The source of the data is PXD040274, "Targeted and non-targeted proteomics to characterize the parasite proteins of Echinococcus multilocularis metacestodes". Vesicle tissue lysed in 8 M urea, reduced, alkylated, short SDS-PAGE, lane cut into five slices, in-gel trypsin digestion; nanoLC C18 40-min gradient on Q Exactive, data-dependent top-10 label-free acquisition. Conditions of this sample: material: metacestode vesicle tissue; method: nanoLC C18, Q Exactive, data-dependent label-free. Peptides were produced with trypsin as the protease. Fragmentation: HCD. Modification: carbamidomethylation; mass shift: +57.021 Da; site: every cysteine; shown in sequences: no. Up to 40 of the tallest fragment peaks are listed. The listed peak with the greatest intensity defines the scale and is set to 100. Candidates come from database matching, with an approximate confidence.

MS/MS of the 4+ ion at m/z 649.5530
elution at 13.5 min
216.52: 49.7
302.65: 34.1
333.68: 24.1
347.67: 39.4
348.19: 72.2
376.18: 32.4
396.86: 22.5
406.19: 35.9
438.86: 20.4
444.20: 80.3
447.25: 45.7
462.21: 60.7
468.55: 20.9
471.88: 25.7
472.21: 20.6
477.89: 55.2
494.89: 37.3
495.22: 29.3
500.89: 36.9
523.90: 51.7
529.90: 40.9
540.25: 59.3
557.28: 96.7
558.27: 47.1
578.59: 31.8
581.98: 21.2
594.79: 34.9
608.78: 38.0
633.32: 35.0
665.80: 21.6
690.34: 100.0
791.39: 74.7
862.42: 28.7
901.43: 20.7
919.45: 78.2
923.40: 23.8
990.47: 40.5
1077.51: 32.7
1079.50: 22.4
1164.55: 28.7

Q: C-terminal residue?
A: Lysine, symbol K.

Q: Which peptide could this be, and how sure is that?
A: RGGATNHGGDVGHNTSSAGATGGEVGGSK
Conf.: 99%

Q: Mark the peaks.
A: {"y4": 348.19, "y5": 447.25, "y7": 633.32, "y8": 690.34, "y9": 791.39, "y10": 862.42, "y11": 919.45, "y12": 990.47, "y13": 1077.51, "y14": 1164.55, "y19 3+": 558.27, "b6": 557.28, "b7 2+": 347.67, "b8 2+": 376.18, "b10": 923.40, "b10 2+": 462.21, "b12": 1079.50, "b12 2+": 540.25, "b13 2+": 608.78, "b13 3+": 406.19, "b14 2+": 665.80, "b14 3+": 444.20, "b15 3+": 477.89, "b19 3+": 578.59, "y11-H2O": 901.43}

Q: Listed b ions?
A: b6, b7, b8, b10, b12, b13, b14, b15 and b19.

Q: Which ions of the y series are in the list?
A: y4, y5, y7, y8, y9, y10, y11, y12, y13, y14 and y19.

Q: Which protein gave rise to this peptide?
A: Vang protein 1 (EmuJ_000237300, A0A087W1E9), residues 465 to 493.